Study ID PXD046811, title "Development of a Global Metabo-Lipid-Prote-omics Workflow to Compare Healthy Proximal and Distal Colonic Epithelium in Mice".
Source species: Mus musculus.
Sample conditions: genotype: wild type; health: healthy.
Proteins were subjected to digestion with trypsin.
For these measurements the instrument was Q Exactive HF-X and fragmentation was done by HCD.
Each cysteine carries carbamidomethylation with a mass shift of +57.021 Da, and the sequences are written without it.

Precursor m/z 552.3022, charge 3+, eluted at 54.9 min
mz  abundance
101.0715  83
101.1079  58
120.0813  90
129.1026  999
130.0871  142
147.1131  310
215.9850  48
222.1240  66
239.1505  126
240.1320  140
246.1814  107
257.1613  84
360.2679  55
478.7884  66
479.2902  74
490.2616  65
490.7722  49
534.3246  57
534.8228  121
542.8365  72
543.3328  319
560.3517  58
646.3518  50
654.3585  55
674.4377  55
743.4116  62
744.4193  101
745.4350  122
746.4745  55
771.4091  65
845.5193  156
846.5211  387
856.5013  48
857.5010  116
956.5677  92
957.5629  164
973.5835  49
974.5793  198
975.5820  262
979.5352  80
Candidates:
1. ISFAKEPHVEQITR | 90%
PTMs: none; Formula: C74H119N21O22; Calculated monoisotopic mass: 1653.8839 Da; Mass error: +0.6 ppm; Intensity explained: 9%; Bonds covered: 4 of 13; Species: Mus musculus; Order not fixed by the main ion series: S2-F3, A4-E6, P7-V9, E10-R14
Explained peaks: 101.0715 imm Q; 101.1079 imm K; 120.0813 imm F; 646.3518 y5; 654.3585 y11++; 771.4091 y13++; 979.5352 y8